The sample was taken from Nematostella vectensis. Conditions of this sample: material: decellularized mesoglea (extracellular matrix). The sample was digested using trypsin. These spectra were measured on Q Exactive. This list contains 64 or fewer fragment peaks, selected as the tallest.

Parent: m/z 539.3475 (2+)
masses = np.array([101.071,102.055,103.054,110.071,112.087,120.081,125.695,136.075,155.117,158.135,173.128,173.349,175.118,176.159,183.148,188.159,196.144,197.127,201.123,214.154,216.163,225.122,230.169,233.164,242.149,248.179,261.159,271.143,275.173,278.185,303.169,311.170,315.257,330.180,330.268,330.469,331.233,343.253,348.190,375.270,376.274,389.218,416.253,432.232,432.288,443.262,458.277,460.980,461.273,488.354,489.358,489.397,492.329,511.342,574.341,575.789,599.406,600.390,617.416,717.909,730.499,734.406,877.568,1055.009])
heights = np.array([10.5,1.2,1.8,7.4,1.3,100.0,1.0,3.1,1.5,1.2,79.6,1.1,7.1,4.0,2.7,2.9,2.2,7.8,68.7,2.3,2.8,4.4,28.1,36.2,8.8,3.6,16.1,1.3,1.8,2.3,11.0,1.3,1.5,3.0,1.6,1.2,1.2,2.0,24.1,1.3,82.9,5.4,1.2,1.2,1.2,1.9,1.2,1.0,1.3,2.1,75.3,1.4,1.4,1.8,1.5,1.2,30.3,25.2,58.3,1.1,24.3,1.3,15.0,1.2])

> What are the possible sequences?
SIFLQLK(tmt) (confidence 0.98)

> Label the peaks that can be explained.
| m/z | ion |
|---|---|
| 376.27 | y1 |
| 489.36 | y2 |
| 617.42 | y3 |
| 730.50 | y4 |
| 877.57 | y5 |
| 201.12 | b2 |
| 348.19 | b3 |
| 461.27 | b4 |
| 599.41 | y3-H2O |
| 600.39 | y3-NH3 |
| 330.18 | b3-H2O |
| 443.26 | b4-H2O |
| 173.13 | a2 |
| 214.15 | LQ-CO internal |
| 233.16 | IF-CO internal |
| 242.15 | LQ internal |
| 261.16 | IF internal |
| 389.22 | FLQ internal |
| 101.07 | imm(Q) |
| 120.08 | imm(F) |
| 230.17 | intact tag |

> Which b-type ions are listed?
b2, b3 and b4.